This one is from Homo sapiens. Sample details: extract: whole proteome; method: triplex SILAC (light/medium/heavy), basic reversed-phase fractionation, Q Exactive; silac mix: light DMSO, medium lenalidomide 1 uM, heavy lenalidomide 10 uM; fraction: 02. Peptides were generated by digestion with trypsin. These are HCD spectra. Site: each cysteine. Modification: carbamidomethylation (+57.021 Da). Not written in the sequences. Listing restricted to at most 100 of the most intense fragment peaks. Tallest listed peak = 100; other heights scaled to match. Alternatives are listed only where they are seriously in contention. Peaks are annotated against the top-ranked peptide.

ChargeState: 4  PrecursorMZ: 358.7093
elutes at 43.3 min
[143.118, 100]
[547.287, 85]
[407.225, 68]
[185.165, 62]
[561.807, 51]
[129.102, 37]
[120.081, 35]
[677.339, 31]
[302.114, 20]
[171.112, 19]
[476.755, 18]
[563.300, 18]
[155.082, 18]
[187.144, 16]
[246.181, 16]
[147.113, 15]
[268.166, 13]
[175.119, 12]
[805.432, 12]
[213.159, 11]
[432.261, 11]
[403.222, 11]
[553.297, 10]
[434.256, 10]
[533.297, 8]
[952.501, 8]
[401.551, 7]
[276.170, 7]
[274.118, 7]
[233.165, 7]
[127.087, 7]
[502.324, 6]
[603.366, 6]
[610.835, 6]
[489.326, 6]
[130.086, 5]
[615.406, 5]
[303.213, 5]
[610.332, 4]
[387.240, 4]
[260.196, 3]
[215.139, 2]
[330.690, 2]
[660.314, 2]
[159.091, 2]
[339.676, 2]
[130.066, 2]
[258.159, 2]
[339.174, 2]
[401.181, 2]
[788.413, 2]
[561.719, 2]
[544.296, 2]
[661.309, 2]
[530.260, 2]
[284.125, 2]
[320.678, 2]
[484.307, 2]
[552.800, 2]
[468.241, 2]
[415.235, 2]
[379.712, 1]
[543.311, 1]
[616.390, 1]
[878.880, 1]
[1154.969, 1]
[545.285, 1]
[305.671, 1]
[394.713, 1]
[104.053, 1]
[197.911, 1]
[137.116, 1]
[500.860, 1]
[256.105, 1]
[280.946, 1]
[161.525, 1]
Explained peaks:
104.05,immonium M
120.08,immonium F
127.09,PG-CO internal
143.12,GL-CO internal
155.08,PG internal
171.11,GL internal
175.12,y1
185.17,a2
213.16,b2
268.17,PGL internal
276.17,FK internal
303.21,y2
305.67,y10++++
339.17,y5++
403.22,y6++
407.23,y10+++
415.24,PGLF internal
434.26,y3
468.24,y7-NH3++
476.76,y7++
533.30,y8++
545.29,y4-H2O
552.80,y9-H2O++
553.30,y9-NH3++
561.81,y9++
563.30,y4
610.33,y10++
660.31,y5-NH3
677.34,y5
788.41,y6-NH3
805.43,y6
952.50,y7
Match: LVPGLFKNEMKR (99%)
Theoretical neutral mass: 1430.8068 Da | From protein: Polycomb complex protein BMI-1 (BMI1, P35226) | Position in protein: 82-93 | Precursor neutral mass: 1430.808 Da | Residues whose order the peaks leave open: L1-V2